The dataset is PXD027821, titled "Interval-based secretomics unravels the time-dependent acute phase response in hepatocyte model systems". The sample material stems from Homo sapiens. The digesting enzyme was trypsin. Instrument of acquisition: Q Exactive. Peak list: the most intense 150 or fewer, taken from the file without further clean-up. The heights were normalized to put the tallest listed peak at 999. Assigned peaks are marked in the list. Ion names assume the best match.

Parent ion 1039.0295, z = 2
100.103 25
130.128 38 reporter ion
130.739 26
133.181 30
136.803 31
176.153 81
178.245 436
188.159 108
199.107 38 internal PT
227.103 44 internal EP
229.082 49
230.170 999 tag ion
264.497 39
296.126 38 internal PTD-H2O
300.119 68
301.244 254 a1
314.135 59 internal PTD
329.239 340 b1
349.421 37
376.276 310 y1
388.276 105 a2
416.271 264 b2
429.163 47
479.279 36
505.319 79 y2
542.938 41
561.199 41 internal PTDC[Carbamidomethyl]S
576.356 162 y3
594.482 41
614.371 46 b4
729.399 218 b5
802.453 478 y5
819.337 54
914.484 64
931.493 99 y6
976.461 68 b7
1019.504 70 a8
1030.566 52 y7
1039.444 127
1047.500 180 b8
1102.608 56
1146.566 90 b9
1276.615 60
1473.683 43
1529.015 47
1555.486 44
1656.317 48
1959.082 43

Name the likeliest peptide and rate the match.
[TMT6plex]-VSPTDC[Carbamidomethyl]SAVEPEAEK[TMT6plex] [very high, 99%]

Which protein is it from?
Histidine-rich glycoprotein (HRG, P04196), residues 19 to 33.